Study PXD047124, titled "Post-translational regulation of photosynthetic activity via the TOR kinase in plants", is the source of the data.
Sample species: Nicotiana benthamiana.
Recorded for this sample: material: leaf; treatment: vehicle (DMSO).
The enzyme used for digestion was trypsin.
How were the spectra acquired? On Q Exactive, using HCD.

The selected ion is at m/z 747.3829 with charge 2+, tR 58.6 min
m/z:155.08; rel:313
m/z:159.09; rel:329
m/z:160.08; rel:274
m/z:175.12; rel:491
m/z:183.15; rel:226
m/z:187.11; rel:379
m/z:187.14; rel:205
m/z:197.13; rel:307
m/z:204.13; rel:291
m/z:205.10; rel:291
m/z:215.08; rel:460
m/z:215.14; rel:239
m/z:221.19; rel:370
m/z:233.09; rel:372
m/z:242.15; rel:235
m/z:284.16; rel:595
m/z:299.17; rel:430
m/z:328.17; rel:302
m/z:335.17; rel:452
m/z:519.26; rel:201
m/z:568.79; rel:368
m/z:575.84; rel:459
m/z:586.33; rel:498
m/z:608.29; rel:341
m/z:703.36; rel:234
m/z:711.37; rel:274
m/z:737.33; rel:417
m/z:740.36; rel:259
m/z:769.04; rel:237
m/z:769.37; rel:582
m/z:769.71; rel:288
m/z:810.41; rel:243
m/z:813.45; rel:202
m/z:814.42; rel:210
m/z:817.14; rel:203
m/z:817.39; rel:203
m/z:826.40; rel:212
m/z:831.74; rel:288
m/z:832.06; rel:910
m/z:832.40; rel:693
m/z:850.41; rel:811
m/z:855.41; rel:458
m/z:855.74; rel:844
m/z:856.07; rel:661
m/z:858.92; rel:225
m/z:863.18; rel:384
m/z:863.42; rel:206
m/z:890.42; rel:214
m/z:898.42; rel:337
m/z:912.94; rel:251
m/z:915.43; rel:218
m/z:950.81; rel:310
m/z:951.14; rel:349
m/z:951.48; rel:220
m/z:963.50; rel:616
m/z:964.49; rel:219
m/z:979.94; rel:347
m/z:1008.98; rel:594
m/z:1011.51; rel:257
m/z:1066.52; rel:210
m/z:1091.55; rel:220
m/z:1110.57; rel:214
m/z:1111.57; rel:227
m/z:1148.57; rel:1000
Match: MTIGQLIEC[Carbamidomethyl]IMGK
Reliability: 99%
Theoretical neutral mass: 1492.7452 Da; Error: +4.1 ppm; Intensity explained: 30%
Fragment assignments:
187.11 y2-NH3
204.13 y2
205.10 a2
215.08 b2-H2O
233.09 b2
299.17 int(IGQ)
328.17 b3-H2O
335.17 y3
608.29 y5
737.33 y6
832.40 y7-H2O
850.41 y7
963.50 y8
1091.55 y9
1148.57 y10